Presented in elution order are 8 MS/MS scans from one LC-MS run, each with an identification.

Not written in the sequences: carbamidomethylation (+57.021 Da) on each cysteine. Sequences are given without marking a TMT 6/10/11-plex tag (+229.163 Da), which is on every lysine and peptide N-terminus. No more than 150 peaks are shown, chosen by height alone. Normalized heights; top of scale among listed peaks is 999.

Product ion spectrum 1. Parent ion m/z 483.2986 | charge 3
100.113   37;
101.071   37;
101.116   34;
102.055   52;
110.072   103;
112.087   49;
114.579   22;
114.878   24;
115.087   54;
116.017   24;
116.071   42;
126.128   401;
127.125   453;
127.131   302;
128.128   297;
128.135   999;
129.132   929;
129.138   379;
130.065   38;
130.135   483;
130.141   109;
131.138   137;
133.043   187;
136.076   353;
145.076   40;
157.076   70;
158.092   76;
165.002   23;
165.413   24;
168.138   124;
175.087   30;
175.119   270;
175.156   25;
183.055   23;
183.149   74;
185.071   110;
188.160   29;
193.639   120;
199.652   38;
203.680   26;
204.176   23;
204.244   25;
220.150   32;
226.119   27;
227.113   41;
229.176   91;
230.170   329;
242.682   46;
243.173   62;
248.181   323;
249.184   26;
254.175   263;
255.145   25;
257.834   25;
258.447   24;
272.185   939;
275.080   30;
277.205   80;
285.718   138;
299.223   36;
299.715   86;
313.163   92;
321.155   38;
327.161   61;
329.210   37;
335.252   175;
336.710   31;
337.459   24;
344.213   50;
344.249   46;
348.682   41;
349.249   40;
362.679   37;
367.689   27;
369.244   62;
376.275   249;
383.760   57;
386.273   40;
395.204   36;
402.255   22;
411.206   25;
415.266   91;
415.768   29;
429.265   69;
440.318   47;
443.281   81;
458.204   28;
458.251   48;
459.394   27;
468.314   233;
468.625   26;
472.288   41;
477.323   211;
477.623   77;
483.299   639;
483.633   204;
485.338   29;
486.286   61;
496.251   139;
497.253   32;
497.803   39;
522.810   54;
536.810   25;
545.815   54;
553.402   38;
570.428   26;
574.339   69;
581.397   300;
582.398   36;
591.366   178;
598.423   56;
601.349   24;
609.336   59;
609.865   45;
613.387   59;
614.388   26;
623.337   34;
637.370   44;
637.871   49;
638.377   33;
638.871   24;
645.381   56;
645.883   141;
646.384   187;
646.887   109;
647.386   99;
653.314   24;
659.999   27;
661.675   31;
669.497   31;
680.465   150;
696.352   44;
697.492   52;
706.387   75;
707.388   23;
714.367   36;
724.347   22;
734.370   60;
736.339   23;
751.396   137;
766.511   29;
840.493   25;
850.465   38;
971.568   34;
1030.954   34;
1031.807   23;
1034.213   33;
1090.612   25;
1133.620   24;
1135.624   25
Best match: RVIVCNTK, probability 0.99
Ion assignments: 112.087 -> imm(R-NH3); 126.128 -> reporter ion; 127.125 -> reporter ion; 127.131 -> reporter ion; 128.128 -> reporter ion; 128.135 -> reporter ion; 129.132 -> reporter ion; 129.138 -> reporter ion; 130.135 -> reporter ion; 130.141 -> reporter ion; 131.138 -> reporter ion; 133.043 -> imm(C(cam)); 193.639 -> b1^2; 230.170 -> intact tag; 243.173 -> b2^2; 299.715 -> b3^2; 349.249 -> b4^2; 367.689 -> y4-NH3^2; 376.275 -> y1; 386.273 -> b1; 429.265 -> b5^2; 468.314 -> b2-NH3; 477.323 -> y2; 477.623 -> precursor-NH3^3; 483.299 -> precursor^3; 483.633 -> precursor^3+i; 485.338 -> b2; 486.286 -> b6^2; 522.810 -> y7-H2O^2; 536.810 -> b7^2; 570.428 -> a3; 574.339 -> y3-NH3; 581.397 -> b3-NH3; 582.398 -> b3-NH3+i; 591.366 -> y3; 598.423 -> b3; 669.497 -> a4; 680.465 -> b4-NH3; 697.492 -> b4; 734.370 -> y4-NH3; 751.396 -> y4; 840.493 -> b5-NH3; 850.465 -> y5; 971.568 -> b6

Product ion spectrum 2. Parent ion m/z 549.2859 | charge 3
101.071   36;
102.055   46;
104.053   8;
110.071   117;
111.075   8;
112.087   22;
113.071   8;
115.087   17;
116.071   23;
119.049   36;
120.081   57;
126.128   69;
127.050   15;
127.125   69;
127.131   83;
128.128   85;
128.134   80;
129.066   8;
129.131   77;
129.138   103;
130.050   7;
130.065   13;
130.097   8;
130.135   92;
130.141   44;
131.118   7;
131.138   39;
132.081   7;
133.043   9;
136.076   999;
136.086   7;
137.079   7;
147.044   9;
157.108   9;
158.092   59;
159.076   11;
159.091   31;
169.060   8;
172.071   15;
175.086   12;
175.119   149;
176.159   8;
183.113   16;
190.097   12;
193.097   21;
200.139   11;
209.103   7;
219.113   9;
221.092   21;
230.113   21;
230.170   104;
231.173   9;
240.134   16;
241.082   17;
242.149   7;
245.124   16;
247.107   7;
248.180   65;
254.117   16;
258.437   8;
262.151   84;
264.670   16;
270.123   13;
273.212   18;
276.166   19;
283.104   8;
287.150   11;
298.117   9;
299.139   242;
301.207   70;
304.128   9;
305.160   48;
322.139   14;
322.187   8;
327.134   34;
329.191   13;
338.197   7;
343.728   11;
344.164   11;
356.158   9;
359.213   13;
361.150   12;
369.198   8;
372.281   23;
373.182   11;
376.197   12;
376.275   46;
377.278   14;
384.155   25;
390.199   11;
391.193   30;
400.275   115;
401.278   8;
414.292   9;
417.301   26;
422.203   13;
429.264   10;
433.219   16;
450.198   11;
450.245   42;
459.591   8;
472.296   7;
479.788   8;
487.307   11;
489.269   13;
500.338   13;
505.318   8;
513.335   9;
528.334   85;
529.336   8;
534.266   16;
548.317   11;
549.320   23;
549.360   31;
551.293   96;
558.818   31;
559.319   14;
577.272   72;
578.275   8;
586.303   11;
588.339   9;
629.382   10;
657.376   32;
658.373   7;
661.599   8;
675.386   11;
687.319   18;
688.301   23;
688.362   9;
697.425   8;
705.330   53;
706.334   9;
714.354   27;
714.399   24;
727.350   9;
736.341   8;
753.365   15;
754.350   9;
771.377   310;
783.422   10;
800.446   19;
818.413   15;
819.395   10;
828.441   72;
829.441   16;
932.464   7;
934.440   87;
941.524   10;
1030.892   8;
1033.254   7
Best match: AVQEGNIQWESR, probability 0.99
Ion assignments: 101.071 -> imm(Q); 102.055 -> imm(E); 112.087 -> imm(R-NH3); 126.128 -> reporter ion; 127.125 -> reporter ion; 127.131 -> reporter ion; 128.128 -> reporter ion; 128.134 -> reporter ion; 129.131 -> reporter ion; 129.138 -> reporter ion; 130.135 -> reporter ion; 130.141 -> reporter ion; 131.138 -> reporter ion; 157.108 -> y1-H2O; 158.092 -> y1-NH3; 159.091 -> imm(W); 175.119 -> y1; 230.170 -> intact tag; 231.173 -> intact tag+i; 245.124 -> y2-NH3; 262.151 -> y2; 273.212 -> a1; 301.207 -> b1; 344.164 -> y5-H2O^2; 372.281 -> a2; 373.182 -> y3-H2O; 391.193 -> y3; 400.275 -> b2; 401.278 -> b2+i; 500.338 -> a3; 528.334 -> b3; 529.336 -> b3+i; 577.272 -> y4; 578.275 -> y4+i; 629.382 -> a4; 657.376 -> b4; 658.373 -> b4+i; 687.319 -> y5-H2O; 688.301 -> y5-NH3; 705.330 -> y5; 706.334 -> y5+i; 714.399 -> b5; 800.446 -> a6; 818.413 -> y6; 828.441 -> b6; 829.441 -> b6+i; 932.464 -> y7; 941.524 -> b7

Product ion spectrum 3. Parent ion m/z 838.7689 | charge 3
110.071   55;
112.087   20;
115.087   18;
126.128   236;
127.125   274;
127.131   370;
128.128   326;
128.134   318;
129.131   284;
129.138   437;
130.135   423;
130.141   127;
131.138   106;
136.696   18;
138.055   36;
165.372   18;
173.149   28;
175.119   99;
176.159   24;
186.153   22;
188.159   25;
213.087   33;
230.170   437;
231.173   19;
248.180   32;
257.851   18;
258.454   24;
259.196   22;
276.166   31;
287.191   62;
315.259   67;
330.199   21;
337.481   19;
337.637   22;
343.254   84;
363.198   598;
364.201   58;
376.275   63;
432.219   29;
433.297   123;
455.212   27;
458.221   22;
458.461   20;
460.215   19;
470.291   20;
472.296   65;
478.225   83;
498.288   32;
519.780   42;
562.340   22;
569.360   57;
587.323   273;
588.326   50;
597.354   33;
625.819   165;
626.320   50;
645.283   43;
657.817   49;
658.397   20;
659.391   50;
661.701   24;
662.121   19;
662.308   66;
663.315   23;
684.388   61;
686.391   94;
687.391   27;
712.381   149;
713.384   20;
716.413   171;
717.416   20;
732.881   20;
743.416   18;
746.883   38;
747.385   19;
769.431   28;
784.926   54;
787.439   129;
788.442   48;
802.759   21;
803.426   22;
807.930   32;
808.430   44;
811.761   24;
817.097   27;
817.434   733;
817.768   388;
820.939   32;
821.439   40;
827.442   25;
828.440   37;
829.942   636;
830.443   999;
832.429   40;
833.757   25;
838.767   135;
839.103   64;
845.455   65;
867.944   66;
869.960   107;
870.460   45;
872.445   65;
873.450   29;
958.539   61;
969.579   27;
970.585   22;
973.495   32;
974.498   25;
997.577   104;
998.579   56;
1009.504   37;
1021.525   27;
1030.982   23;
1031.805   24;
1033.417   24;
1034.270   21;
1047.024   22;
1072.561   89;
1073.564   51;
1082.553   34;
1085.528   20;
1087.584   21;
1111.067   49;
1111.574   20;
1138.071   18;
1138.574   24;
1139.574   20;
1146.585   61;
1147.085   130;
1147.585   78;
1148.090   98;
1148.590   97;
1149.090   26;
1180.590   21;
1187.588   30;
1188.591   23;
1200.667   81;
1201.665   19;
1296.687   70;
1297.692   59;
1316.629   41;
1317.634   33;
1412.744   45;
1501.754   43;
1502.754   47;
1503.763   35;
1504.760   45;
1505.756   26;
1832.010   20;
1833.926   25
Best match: GPNVDM(ox)SRPDIEIEGPEGK, probability 0.99
Ion assignments: 112.087 -> imm(R-NH3); 126.128 -> reporter ion; 127.125 -> reporter ion; 127.131 -> reporter ion; 128.128 -> reporter ion; 128.134 -> reporter ion; 129.131 -> reporter ion; 129.138 -> reporter ion; 130.135 -> reporter ion; 130.141 -> reporter ion; 131.138 -> reporter ion; 230.170 -> intact tag; 231.173 -> intact tag+i; 259.196 -> a1; 287.191 -> b1; 330.199 -> y4^2; 376.275 -> y1; 433.297 -> y2; 470.291 -> a3; 498.288 -> b3; 562.340 -> y3; 569.360 -> a4; 597.354 -> b4; 657.817 -> b10^2; 659.391 -> y4; 684.388 -> a5; 712.381 -> b5; 713.384 -> b5+i; 716.413 -> y5; 717.416 -> y5+i; 784.926 -> y12^2; 817.434 -> precursor-CH4SO^3; 817.768 -> precursor-CH4SO^3+i; 827.442 -> y6-H2O; 828.440 -> y13^2; 838.767 -> precursor^3; 839.103 -> precursor^3+i; 845.455 -> y6; 958.539 -> y7; 1085.528 -> b8-NH3; 1087.584 -> y8; 1200.667 -> y9; 1201.665 -> y9+i; 1412.744 -> y11

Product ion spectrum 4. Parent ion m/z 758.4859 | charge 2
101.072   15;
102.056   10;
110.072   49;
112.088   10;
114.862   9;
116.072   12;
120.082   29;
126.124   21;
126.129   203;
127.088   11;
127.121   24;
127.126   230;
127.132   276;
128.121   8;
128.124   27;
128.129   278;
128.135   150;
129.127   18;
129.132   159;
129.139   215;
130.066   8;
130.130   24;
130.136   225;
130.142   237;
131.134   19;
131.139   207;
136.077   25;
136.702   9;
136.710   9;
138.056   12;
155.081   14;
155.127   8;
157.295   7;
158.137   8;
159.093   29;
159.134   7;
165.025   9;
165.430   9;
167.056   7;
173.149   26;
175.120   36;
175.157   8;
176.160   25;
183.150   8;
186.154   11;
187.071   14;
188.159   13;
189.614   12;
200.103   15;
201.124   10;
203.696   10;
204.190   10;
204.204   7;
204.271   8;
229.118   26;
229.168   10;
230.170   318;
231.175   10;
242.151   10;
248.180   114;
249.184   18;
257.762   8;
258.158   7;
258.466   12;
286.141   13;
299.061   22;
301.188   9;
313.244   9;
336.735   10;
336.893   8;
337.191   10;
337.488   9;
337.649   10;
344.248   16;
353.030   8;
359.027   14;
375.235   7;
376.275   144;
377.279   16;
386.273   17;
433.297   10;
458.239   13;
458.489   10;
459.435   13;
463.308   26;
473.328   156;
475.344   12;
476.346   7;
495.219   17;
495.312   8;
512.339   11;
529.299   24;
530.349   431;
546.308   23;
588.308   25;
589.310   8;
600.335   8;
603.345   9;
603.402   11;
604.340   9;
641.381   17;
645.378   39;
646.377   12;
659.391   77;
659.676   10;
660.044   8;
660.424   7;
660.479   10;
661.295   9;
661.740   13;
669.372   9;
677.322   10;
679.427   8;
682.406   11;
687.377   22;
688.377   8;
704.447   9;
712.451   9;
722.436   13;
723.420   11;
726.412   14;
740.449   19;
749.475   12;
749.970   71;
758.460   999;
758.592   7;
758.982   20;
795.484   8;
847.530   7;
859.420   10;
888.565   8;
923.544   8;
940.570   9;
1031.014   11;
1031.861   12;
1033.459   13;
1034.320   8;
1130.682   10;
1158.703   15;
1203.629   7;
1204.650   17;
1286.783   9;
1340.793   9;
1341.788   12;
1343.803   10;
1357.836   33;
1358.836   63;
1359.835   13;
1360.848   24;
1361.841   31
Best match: RELAIQISK, probability 0.90
Ion assignments: 101.072 -> imm(Q); 102.056 -> imm(E); 112.088 -> imm(R-NH3); 126.124 -> reporter ion; 126.129 -> reporter ion; 127.121 -> reporter ion; 127.126 -> reporter ion; 127.132 -> reporter ion; 128.121 -> reporter ion; 128.124 -> reporter ion; 128.129 -> reporter ion; 128.135 -> reporter ion; 129.127 -> reporter ion; 129.132 -> reporter ion; 129.139 -> reporter ion; 130.130 -> reporter ion; 130.136 -> reporter ion; 130.142 -> reporter ion; 131.134 -> reporter ion; 131.139 -> reporter ion; 230.170 -> intact tag; 231.175 -> intact tag+i; 376.275 -> y1; 377.279 -> y1+i; 386.273 -> b1; 463.308 -> y2; 682.406 -> b4-NH3; 704.447 -> y4; 749.475 -> precursor-H2O^2; 749.970 -> precursor-NH3^2; 795.484 -> b5-NH3; 888.565 -> y6; 923.544 -> b6-NH3; 940.570 -> b6; 1130.682 -> y8

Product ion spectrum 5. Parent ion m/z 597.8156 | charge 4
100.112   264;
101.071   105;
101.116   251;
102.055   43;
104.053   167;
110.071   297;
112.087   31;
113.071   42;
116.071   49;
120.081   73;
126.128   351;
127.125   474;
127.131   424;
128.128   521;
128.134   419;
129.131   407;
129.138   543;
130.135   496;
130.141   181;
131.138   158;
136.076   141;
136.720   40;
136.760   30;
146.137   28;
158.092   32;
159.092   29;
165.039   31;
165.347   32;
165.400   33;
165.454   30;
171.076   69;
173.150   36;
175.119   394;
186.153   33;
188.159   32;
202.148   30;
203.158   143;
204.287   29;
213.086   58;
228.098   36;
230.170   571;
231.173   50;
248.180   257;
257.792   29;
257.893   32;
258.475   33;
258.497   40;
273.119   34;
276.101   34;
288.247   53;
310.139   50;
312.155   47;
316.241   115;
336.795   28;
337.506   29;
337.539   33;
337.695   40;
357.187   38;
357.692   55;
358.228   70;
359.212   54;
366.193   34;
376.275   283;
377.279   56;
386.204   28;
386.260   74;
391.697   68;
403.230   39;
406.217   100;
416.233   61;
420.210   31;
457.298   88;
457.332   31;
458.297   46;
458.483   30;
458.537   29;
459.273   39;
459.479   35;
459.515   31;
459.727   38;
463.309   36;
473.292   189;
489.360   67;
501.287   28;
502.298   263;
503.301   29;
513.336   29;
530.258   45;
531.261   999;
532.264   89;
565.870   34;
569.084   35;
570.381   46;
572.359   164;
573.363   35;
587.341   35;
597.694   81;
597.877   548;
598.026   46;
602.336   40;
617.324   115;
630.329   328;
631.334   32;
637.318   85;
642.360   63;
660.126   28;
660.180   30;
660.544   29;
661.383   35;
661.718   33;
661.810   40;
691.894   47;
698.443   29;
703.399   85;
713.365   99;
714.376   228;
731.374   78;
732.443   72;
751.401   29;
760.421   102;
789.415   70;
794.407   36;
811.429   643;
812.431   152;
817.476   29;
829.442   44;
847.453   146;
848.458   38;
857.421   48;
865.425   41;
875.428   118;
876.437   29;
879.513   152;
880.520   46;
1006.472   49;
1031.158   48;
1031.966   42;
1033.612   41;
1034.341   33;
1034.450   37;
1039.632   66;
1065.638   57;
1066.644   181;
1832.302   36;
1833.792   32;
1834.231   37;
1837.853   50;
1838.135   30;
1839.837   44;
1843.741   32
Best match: EGDVTSGMVKDPPDVLDR, probability 0.99
Ion assignments: 102.055 -> imm(E); 104.053 -> imm(M); 112.087 -> imm(R-NH3); 126.128 -> reporter ion; 127.125 -> reporter ion; 127.131 -> reporter ion; 128.128 -> reporter ion; 128.134 -> reporter ion; 129.131 -> reporter ion; 129.138 -> reporter ion; 130.135 -> reporter ion; 130.141 -> reporter ion; 131.138 -> reporter ion; 158.092 -> y1-NH3; 175.119 -> y1; 213.086 -> DP internal; 230.170 -> intact tag; 231.173 -> intact tag+i; 273.119 -> y2-NH3; 276.101 -> SGM internal; 310.139 -> DPP internal; 312.155 -> PDV internal; 357.692 -> y6^2; 359.212 -> b1; 386.204 -> y3-NH3; 403.230 -> y3; 406.217 -> y7^2; 416.233 -> b2; 457.332 -> VK internal; 473.292 -> KD internal; 502.298 -> y4; 503.301 -> y4+i; 531.261 -> b3; 532.264 -> b3+i; 572.359 -> VKD internal; 573.363 -> VKD internal+i; 602.336 -> a4; 617.324 -> y5; 630.329 -> b4; 631.334 -> b4+i; 637.318 -> PPDVLD internal; 642.360 -> y9^2; 691.894 -> y10^2; 703.399 -> MVKD internal; 713.365 -> b5-H2O; 714.376 -> y6; 731.374 -> b5; 789.415 -> b11^2; 794.407 -> y7-NH3; 811.429 -> y7; 812.431 -> y7+i; 829.442 -> y13^2; 857.421 -> b7-H2O; 875.428 -> b7; 876.437 -> b7+i; 1006.472 -> b8

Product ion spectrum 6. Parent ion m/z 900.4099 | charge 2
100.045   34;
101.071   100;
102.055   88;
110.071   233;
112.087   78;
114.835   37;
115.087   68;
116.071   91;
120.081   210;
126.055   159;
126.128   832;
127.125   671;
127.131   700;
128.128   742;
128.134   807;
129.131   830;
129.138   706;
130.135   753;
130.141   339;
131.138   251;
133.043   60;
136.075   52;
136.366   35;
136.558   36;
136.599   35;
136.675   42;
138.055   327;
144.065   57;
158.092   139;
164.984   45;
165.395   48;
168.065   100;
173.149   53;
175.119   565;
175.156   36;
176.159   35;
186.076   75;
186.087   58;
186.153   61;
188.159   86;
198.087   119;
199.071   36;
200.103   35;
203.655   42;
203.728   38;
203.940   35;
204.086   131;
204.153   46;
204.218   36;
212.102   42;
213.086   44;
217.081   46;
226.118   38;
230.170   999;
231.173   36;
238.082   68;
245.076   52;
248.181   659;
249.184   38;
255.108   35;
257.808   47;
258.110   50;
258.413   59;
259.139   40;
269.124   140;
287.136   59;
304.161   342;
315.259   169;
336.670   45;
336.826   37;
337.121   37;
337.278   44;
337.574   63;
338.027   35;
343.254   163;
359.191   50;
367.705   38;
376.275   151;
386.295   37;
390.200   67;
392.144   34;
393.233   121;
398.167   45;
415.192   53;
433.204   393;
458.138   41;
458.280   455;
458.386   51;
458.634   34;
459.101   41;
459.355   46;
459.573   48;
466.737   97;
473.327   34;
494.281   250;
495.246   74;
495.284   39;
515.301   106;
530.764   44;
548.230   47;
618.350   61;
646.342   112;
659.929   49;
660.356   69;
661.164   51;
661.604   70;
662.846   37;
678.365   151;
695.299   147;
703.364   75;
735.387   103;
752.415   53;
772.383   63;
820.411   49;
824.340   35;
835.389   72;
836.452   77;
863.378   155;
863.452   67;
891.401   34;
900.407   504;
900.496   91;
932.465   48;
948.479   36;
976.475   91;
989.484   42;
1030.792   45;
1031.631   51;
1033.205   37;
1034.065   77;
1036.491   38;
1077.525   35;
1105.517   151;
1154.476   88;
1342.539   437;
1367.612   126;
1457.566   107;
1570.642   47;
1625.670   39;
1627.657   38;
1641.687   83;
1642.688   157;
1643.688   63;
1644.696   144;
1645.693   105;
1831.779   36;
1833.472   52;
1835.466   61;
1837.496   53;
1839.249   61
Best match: LDGMGCLEFDEER, probability 0.99
Ion assignments: 102.055 -> imm(E); 112.087 -> imm(R-NH3); 120.081 -> imm(F); 126.128 -> reporter ion; 127.125 -> reporter ion; 127.131 -> reporter ion; 128.128 -> reporter ion; 128.134 -> reporter ion; 129.131 -> reporter ion; 129.138 -> reporter ion; 130.135 -> reporter ion; 130.141 -> reporter ion; 131.138 -> reporter ion; 133.043 -> imm(C(cam)); 158.092 -> y1-NH3; 175.119 -> y1; 230.170 -> intact tag; 231.173 -> intact tag+i; 287.136 -> y2-NH3; 304.161 -> y2; 315.259 -> a1; 343.254 -> b1; 390.200 -> LEF internal; 392.144 -> EFD internal; 415.192 -> y3-H2O; 433.204 -> y3; 458.280 -> b2; 515.301 -> b3; 548.230 -> y4; 618.350 -> a4; 646.342 -> b4; 695.299 -> y5; 703.364 -> b5; 824.340 -> y6; 891.401 -> precursor-H2O^2; 900.407 -> precursor^2; 948.479 -> a7; 976.475 -> b7; 1077.525 -> a8; 1105.517 -> b8; 1154.476 -> y9; 1342.539 -> y11; 1367.612 -> b10; 1457.566 -> y12

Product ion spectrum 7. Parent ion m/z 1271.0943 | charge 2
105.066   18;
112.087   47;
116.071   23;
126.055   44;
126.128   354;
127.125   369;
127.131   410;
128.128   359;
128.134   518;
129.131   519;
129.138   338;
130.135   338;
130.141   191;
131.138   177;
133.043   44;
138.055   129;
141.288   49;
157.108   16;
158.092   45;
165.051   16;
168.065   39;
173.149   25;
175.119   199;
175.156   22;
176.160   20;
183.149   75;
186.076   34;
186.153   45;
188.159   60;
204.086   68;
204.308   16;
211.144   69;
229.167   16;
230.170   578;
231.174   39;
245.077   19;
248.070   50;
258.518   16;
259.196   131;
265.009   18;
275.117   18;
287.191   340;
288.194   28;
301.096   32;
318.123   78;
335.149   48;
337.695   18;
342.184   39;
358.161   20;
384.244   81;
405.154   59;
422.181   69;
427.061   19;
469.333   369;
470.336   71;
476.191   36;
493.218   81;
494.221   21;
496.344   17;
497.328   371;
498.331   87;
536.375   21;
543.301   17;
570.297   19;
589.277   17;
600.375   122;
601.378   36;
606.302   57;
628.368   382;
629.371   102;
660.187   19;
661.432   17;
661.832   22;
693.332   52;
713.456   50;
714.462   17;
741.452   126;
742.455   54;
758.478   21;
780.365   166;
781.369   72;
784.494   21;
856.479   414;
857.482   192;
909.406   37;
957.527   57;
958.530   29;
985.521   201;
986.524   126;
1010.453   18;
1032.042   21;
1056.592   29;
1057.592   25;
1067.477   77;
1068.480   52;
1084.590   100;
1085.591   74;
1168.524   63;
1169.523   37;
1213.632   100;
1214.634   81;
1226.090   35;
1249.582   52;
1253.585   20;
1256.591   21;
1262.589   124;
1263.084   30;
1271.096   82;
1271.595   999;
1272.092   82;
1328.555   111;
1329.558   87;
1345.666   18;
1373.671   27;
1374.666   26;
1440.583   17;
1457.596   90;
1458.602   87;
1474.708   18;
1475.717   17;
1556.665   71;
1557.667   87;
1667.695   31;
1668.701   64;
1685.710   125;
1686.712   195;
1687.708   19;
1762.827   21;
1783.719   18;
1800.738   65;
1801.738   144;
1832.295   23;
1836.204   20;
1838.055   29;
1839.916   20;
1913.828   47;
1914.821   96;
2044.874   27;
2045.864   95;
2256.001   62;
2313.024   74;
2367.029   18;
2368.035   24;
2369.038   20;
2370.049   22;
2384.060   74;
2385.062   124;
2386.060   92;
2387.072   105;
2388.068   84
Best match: GPIMLDEVECTGTESSLASCR, probability 0.99
Ion assignments: 112.087 -> imm(R-NH3); 126.128 -> reporter ion; 127.125 -> reporter ion; 127.131 -> reporter ion; 128.128 -> reporter ion; 128.134 -> reporter ion; 129.131 -> reporter ion; 129.138 -> reporter ion; 130.135 -> reporter ion; 130.141 -> reporter ion; 131.138 -> reporter ion; 133.043 -> imm(C(cam)); 157.108 -> y1-H2O; 158.092 -> y1-NH3; 175.119 -> y1; 183.149 -> PI-CO internal; 211.144 -> PI internal; 230.170 -> intact tag; 231.174 -> intact tag+i; 245.077 -> DE internal; 248.070 -> SC internal; 259.196 -> a1; 287.191 -> b1; 288.194 -> b1+i; 318.123 -> y2-NH3; 335.149 -> y2; 342.184 -> PIM internal; 358.161 -> LDE internal; 384.244 -> b2; 405.154 -> y3-NH3; 422.181 -> y3; 469.333 -> a3; 470.336 -> a3+i; 476.191 -> y4-NH3; 493.218 -> y4; 494.221 -> y4+i; 497.328 -> b3; 498.331 -> b3+i; 570.297 -> PIMLD internal; 589.277 -> y5-NH3; 600.375 -> a4; 601.378 -> a4+i; 606.302 -> y5; 628.368 -> b4; 629.371 -> b4+i; 693.332 -> y6; 713.456 -> a5; 714.462 -> a5+i; 741.452 -> b5; 742.455 -> b5+i; 780.365 -> y7; 781.369 -> y7+i; 856.479 -> b6; 857.482 -> b6+i; 909.406 -> y8; 957.527 -> a7; 958.530 -> a7+i; 985.521 -> b7; 986.524 -> b7+i; 1010.453 -> y9; 1056.592 -> a8; 1057.592 -> a8+i; 1067.477 -> y10; 1068.480 -> y10+i; 1084.590 -> b8; 1085.591 -> b8+i; 1168.524 -> y11; 1169.523 -> y11+i; 1213.632 -> b9; 1214.634 -> b9+i; 1262.589 -> precursor-NH3^2; 1263.084 -> precursor-NH3^2+i; 1271.096 -> precursor^2; 1328.555 -> y12; 1329.558 -> y12+i; 1345.666 -> a10; 1373.671 -> b10; 1374.666 -> b10+i; 1440.583 -> y13-NH3; 1457.596 -> y13; 1458.602 -> y13+i; 1474.708 -> b11; 1475.717 -> b11+i; 1556.665 -> y14; 1557.667 -> y14+i; 1667.695 -> y15-H2O; 1685.710 -> y15; 1686.712 -> y15+i; 1687.708 -> y15+2i; 1783.719 -> y16-NH3; 1800.738 -> y16; 1913.828 -> y17; 1914.821 -> y17+i; 2044.874 -> y18

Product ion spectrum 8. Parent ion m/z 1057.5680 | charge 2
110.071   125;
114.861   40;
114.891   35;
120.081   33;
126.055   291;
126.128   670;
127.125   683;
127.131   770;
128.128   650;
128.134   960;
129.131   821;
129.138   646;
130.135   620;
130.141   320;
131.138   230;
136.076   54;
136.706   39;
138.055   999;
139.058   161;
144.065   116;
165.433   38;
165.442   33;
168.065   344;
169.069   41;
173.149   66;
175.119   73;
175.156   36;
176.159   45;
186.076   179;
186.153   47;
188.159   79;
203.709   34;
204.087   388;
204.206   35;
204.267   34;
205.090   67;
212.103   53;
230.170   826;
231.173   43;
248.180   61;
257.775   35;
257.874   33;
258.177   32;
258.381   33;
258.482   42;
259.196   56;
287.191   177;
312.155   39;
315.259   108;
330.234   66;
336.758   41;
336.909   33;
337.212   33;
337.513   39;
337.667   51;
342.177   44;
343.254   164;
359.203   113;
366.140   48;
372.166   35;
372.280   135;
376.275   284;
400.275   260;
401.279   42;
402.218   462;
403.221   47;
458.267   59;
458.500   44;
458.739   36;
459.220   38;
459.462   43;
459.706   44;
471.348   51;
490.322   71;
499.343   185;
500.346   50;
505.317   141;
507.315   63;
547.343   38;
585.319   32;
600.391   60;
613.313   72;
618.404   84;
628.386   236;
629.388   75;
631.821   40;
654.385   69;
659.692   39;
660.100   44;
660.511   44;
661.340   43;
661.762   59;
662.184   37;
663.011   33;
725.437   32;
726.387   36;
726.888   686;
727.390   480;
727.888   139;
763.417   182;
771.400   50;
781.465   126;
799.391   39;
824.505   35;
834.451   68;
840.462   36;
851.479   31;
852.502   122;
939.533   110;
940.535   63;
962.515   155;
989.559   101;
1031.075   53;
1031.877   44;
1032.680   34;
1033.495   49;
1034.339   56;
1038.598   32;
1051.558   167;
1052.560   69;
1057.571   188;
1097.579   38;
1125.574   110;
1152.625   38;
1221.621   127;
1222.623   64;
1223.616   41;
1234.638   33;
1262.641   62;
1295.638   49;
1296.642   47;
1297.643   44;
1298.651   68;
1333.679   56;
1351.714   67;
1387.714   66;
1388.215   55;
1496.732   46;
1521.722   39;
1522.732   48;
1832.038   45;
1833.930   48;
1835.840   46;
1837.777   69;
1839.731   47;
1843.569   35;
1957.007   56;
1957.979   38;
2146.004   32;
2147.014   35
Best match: LFGTDAQYHAYIEK, probability 0.99
Ion assignments: 110.071 -> imm(H); 120.081 -> imm(F); 126.128 -> reporter ion; 127.125 -> reporter ion; 127.131 -> reporter ion; 128.128 -> reporter ion; 128.134 -> reporter ion; 129.131 -> reporter ion; 129.138 -> reporter ion; 130.135 -> reporter ion; 130.141 -> reporter ion; 131.138 -> reporter ion; 136.076 -> imm(Y); 230.170 -> intact tag; 231.173 -> intact tag+i; 315.259 -> a1; 343.254 -> b1; 372.166 -> YHA internal; 376.275 -> y1; 490.322 -> b2; 505.317 -> y2; 547.343 -> b3; 600.391 -> y3-H2O; 618.404 -> y3; 631.821 -> b9^2; 763.417 -> b5; 781.465 -> y4; 834.451 -> b6; 852.502 -> y5; 962.515 -> b7; 989.559 -> y6; 1057.571 -> precursor^2; 1097.579 -> a8; 1125.574 -> b8; 1152.625 -> y7; 1234.638 -> a9; 1262.641 -> b9; 1333.679 -> b10; 1351.714 -> y9; 1496.732 -> b11

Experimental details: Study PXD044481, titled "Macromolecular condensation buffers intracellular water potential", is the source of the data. The sample analysed here came from Mus musculus. Conditions of this sample: material: primary lung fibroblasts; tmt channels: control, hypoosmotic, hyperosmotic, low temperature, high temperature (duplicates) mixed in one run. Protein digestion was performed with trypsin. MS2 spectra: HCD, acquired on Q Exactive.